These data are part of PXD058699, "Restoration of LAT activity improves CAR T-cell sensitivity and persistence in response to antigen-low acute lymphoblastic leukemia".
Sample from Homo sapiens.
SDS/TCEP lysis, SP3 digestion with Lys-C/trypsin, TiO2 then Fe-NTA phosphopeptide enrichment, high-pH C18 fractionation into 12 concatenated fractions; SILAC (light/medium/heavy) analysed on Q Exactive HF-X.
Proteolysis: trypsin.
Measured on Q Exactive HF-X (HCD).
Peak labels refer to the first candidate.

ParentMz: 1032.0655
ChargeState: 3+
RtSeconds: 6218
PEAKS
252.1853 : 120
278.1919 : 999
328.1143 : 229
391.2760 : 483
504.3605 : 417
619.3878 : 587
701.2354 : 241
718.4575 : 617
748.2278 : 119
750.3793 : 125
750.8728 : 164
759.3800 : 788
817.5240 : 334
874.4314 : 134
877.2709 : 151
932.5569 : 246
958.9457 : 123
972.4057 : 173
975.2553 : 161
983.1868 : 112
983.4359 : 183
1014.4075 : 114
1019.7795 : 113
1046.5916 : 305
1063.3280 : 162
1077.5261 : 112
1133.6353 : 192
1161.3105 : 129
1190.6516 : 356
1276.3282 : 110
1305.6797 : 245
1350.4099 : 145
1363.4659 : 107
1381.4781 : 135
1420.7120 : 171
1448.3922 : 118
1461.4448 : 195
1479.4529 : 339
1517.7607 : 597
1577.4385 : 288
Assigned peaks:
278.1919	y2 +PR(+6.02)
391.2760	y3 +L
504.3605	y4 +L
619.3878	y5 +D
718.4575	y6 +V
817.5240	y7 +V
932.5569	y8 +D
1046.5916	y9 +N
1133.6353	y10 +S
1190.6516	y11 +G
1305.6797	y12 +D
1420.7120	y13 +D
1517.7607	y14 +P
759.3800	y14^2
975.2553	b8
1161.3105	b10 +GE
1276.3282	b11 +D
1448.3922	b13 +GD
1577.4385	b14 +E
750.3793	y14-H2O^2
750.8728	y14-NH3^2
748.2278	b7-H3PO4
877.2709	b8-H3PO4
1063.3280	b10-H3PO4
1350.4099	b13-H3PO4
1479.4529	b14-H3PO4
328.1143	internal PDD
Sequence: HS(+79.97)TS(+79.97)GTDEGEDGDEPDDGSNDVVDLLPR(+6.02)
Reliability: 0.35
Other possibilities: HS(+79.97)T(+79.97)SGTDEGEDGDEPDDGSNDVVDLLPR(+6.02), 0.15; HS(+79.97)TSGT(+79.97)DEGEDGDEPDDGSNDVVDLLPR(+6.02), 0.15; HSTS(+79.97)GT(+79.97)DEGEDGDEPDDGSNDVVDLLPR(+6.02), 0.15